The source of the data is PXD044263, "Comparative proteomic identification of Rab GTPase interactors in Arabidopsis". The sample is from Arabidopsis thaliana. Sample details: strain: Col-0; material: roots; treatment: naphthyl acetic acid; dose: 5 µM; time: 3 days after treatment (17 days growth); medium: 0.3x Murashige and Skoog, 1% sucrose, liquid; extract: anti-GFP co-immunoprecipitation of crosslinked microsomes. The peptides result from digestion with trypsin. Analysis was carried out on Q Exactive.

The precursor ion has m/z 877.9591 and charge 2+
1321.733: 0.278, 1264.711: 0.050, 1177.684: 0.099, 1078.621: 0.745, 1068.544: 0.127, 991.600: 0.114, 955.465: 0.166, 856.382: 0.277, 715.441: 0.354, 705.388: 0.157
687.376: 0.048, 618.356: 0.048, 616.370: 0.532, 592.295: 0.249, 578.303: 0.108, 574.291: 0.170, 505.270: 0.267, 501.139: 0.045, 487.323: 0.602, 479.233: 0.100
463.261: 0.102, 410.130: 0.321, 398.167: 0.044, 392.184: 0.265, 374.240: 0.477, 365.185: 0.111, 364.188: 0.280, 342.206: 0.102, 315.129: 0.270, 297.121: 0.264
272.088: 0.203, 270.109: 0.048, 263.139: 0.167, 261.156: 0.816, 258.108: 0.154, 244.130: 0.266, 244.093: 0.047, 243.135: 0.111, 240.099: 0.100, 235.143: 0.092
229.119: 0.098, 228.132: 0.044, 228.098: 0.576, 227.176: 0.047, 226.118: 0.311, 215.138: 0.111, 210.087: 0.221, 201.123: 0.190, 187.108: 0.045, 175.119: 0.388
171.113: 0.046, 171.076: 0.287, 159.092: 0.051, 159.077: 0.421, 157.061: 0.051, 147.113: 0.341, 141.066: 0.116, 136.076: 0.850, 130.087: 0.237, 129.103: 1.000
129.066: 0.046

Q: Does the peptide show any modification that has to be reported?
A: No modifications to list.

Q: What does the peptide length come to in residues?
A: A total of 17 residues.

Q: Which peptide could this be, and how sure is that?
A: GTSSTGSVSLYVELLNK [99%]

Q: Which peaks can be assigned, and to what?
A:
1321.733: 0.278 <y12>, 1264.711: 0.050 <y11>, 1177.684: 0.099 <y10>, 1078.621: 0.745 <y9>, 1068.544: 0.127 <unknown>, 991.600: 0.114 <y8>, 955.465: 0.166 <unknown>, 856.382: 0.277 <unknown>, 715.441: 0.354 <y6>, 705.388: 0.157 <unknown>
687.376: 0.048 <unknown>, 618.356: 0.048 <unknown>, 616.370: 0.532 <y5>, 592.295: 0.249 <unknown>, 578.303: 0.108 <unknown>, 574.291: 0.170 <unknown>, 505.270: 0.267 <internal LYVE>, 501.139: 0.045 <unknown>, 487.323: 0.602 <y4>, 479.233: 0.100 <unknown>
463.261: 0.102 <unknown>, 410.130: 0.321 <unknown>, 398.167: 0.044 <unknown>, 392.184: 0.265 <internal YVE>, 374.240: 0.477 <y3>, 365.185: 0.111 <unknown>, 364.188: 0.280 <internal SLY>, 342.206: 0.102 <unknown>, 315.129: 0.270 <b4-H2O>, 297.121: 0.264 <unknown>
272.088: 0.203 <unknown>, 270.109: 0.048 <unknown>, 263.139: 0.167 <internal YV>, 261.156: 0.816 <y2>, 258.108: 0.154 <unknown>, 244.130: 0.266 <y2-NH3>, 244.093: 0.047 <unknown>, 243.135: 0.111 <internal EL>, 240.099: 0.100 <unknown>, 235.143: 0.092 <internal YV-CO>
229.119: 0.098 <internal VE>, 228.132: 0.044 <unknown>, 228.098: 0.576 <b3-H2O>, 227.176: 0.047 <internal LL>, 226.118: 0.311 <unknown>, 215.138: 0.111 <internal EL-CO>, 210.087: 0.221 <unknown>, 201.123: 0.190 <internal SL>, 187.108: 0.045 <internal SV>, 175.119: 0.388 <unknown>
171.113: 0.046 <unknown>, 171.076: 0.287 <unknown>, 159.092: 0.051 <unknown>, 159.077: 0.421 <b2>, 157.061: 0.051 <unknown>, 147.113: 0.341 <y1>, 141.066: 0.116 <b2-H2O>, 136.076: 0.850 <Imm-Y>, 130.087: 0.237 <y1-NH3>, 129.103: 1.000 <y1-H2O>
129.066: 0.046 <unknown>

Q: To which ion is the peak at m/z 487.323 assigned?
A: The m/z 487.323 peak is y4, meaning the last 4 residues (LLNK), charge 1+.

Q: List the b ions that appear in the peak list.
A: b2.

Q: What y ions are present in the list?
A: y1, y2, y3, y4, y5, y6, y8, y9, y10, y11 and y12.